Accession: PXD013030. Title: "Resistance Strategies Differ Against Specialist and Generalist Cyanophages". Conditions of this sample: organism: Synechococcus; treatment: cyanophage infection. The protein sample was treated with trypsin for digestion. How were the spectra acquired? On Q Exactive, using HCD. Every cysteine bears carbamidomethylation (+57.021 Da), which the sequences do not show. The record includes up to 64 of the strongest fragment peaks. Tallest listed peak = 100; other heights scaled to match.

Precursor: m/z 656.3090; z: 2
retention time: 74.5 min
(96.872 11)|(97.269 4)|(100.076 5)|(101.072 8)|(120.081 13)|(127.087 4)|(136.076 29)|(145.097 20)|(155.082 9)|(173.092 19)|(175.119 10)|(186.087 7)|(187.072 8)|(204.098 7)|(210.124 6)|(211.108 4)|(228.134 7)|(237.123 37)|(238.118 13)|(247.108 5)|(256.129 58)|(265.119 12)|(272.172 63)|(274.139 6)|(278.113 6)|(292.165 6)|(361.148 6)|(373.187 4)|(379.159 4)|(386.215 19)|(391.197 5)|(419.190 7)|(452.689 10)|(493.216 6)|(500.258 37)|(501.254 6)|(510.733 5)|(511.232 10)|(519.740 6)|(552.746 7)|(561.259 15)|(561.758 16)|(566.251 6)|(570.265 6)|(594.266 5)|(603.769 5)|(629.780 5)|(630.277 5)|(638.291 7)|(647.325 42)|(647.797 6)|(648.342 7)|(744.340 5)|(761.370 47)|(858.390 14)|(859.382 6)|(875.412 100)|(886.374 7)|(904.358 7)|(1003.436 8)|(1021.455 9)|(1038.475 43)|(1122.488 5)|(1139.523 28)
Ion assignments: 120.081: imm. F, 136.076: imm. Y, 145.097: a2, 155.082: b2-H2O, 173.092: b2, 175.119: y1, 237.123: internal-TY-CO, 247.108: internal-TY-H2O, 256.129: b3-H2O, 265.119: internal-TY, 272.172: y2, 274.139: b3, 278.113: internal-YN, 361.148: internal-TYN-H2O, 379.159: internal-TYN, 386.215: y3, 419.190: b4-H2O, 500.258: y4, 511.232: y8-NH3++, 519.740: y8++, 561.259: y9-H2O++, 561.758: y9-H2O++ isotope, 570.265: y9++, 647.325: y5, 647.797: prec-NH3++, 744.340: y6-NH3, 761.370: y6, 858.390: y7-NH3, 875.412: y7, 1021.455: y8-NH3, 1038.475: y8, 1122.488: y9-NH3, 1139.523: y9
Rank 1: ATTYNNFNNPR
Estimated probability: 99%
Error: +2.3 ppm; Explained intensity: 78%; Cleavage: one end was not made by the enzyme